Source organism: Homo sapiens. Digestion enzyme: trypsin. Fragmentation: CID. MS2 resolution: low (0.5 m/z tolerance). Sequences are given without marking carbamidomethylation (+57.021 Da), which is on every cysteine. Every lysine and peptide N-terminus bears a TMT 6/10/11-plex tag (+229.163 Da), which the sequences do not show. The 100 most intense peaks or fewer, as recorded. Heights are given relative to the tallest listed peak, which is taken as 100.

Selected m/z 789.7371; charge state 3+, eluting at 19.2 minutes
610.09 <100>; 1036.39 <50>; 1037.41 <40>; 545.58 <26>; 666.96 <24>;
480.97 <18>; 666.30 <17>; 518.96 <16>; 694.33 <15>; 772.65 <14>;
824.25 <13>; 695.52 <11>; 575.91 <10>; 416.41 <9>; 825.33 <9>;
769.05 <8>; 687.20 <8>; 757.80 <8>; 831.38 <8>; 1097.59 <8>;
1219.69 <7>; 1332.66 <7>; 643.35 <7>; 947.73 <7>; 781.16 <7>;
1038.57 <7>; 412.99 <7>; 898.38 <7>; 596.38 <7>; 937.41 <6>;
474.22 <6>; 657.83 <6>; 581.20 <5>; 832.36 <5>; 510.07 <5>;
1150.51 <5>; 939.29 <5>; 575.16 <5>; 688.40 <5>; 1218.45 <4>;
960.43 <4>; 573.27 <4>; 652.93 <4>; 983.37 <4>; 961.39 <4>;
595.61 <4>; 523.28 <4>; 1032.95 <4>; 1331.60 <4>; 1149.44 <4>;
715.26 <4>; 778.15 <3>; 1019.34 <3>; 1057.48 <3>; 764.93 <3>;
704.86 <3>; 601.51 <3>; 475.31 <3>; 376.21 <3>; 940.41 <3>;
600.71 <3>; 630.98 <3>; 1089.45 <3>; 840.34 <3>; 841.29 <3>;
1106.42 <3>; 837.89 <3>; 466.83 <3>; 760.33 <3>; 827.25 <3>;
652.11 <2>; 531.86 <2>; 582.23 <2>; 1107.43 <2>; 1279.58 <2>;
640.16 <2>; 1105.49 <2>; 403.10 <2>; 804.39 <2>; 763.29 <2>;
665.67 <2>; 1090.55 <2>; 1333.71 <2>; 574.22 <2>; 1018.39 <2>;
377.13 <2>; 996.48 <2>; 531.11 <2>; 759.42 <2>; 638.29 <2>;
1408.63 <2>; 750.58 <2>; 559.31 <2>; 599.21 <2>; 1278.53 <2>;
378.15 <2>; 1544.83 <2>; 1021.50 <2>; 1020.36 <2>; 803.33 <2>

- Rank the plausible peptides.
  FGFLHEEELPDHNVAVER [high]

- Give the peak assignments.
  m/z 403.10: y3
m/z 474.22: y4
m/z 573.27: y5
m/z 687.20: y6
m/z 824.25: y7
m/z 939.29: y8
m/z 1036.39: y9
m/z 518.96: y9^2
m/z 1149.44: y10
m/z 575.16: y10^2
m/z 1278.53: y11
m/z 769.05: y13^2
m/z 581.20: b3
m/z 694.33: b4
m/z 831.38: b5
m/z 416.41: b5^2
m/z 960.43: b6
m/z 480.97: b6^2
m/z 1089.45: b7
m/z 545.58: b7^2
m/z 1218.45: b8
m/z 610.09: b8^2
m/z 1331.60: b9
m/z 772.65: b11^2
m/z 666.30: b9^2 or a4
m/z 574.22: y5 M+1
m/z 582.23: b3 M+1
m/z 825.33: y7 M+1
m/z 832.36: b5 M+1
m/z 940.41: y8 M+1
m/z 1037.41: y9 M+1
m/z 1090.55: b7 M+1

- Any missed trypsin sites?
  Count: 0.

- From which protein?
  USP6 N-terminal-like protein (USP6NL, Q92738), residues 48 to 65.

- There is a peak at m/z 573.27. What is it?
  The peak at m/z 573.27 is the ion y5, which here means the last 5 residues (VAVER), charge 1+.

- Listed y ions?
  y3, y4, y5, y6, y7, y8, y9, y10, y11 and y13.